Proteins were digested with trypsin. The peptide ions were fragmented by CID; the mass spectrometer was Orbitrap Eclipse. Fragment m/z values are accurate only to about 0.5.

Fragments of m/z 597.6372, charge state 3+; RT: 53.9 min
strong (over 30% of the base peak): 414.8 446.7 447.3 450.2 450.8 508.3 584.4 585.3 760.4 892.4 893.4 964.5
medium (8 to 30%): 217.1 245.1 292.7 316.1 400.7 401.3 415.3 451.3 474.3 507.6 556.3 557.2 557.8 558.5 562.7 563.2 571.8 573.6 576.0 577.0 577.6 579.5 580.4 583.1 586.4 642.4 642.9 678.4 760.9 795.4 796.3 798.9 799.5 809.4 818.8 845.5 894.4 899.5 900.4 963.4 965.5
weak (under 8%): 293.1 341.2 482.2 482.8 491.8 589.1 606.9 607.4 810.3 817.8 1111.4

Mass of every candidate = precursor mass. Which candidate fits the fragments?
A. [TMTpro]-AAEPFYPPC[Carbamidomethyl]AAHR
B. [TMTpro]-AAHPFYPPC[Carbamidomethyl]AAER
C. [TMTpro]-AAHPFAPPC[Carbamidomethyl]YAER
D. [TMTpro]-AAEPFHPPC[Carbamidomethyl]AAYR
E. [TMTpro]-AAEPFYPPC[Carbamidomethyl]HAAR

Answer C: [TMTpro]-AAHPFAPPC[Carbamidomethyl]YAER. How many b and y ions does each candidate match? 2 for A, 9 for B, 12 for C, 2 for D and 2 for E.

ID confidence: high
Peak labels: {"795.4": "y6", "892.4": "y7", "446.7": "y7 2+", "963.4": "y8", "482.2": "y8 2+", "447.3": "b2", "584.4": "b3", "292.7": "b3 2+", "341.2": "b4 2+", "414.8": "b5 2+", "899.5": "b6", "450.2": "b6 2+", "585.3": "b3 isotope", "796.3": "y6 isotope"}